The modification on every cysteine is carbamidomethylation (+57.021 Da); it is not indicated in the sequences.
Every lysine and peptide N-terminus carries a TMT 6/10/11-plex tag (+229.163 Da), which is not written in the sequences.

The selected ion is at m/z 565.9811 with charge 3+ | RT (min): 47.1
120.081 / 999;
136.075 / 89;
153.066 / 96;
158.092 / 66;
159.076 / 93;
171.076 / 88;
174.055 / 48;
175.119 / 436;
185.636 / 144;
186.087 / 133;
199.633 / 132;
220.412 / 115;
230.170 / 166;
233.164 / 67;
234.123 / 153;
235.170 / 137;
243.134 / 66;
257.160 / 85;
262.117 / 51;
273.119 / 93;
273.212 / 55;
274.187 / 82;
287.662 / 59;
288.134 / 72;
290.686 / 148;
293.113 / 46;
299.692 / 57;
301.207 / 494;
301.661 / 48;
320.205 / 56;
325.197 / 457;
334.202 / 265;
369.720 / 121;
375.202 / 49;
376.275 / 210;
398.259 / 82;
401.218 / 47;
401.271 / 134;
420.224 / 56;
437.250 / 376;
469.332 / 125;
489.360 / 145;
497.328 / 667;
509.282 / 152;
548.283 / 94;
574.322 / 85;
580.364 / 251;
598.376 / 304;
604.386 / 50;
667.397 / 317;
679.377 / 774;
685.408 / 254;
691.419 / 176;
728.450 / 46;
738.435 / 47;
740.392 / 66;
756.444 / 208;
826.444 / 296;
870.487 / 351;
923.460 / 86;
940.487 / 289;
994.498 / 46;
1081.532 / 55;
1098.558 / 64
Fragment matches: 120.081 = Imm-F | 679.377 = y5 | 497.328 = b3 | 301.207 = b1 | 175.119 = y1 | 437.250 = y3 | 870.487 = b7 | 667.397 = b5-H2O | 598.376 = b4 | 826.444 = y6 | 940.487 = y7 | 685.408 = b5 | 580.364 = b4-H2O | 756.444 = b6 | 230.170 = whole tag | 234.123 = internal-NF-CO | 186.087 = internal-AN | 469.332 = a3 | 548.283 = y4-H2O | 273.119 = internal-SAN | 159.076 = internal-SA | 136.075 = Imm-Y | 923.460 = y7-NH3 | 257.160 = y2-NH3 | 274.187 = y2 | 398.259 = b2 | 158.092 = y1-NH3 | 243.134 = internal-LE | 1098.558 = y9 | 420.224 = y3-NH3 | 273.212 = a1 | 1081.532 = y9-NH3 | 262.117 = internal-NF | 375.202 = internal-NFL | 738.435 = b6-H2O | 728.450 = a6 | 994.498 = y8-NH3 | 293.113 = internal-EY
Leading candidate: APVTSANFLEYVR (almost certain)
Chemical formula: C75[13C]4H123N18[15N]O22 | Precursor error: +1.2 ppm | Backbone bonds with an ion: 11 of 12 | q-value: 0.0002 | Protein match: Peptidyl-prolyl cis-trans isomerase (DQK91_13700, A0A6P1ZFC3) | Neutral mass: 1694.921 Da

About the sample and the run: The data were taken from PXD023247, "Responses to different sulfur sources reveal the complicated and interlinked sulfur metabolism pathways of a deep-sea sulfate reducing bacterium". Source organism: Oceanidesulfovibrio marinus. Sample details: run type: fraction series; strain: CS1; material: cells. For digestion, trypsin was used. Measured on Q Exactive Plus (HCD).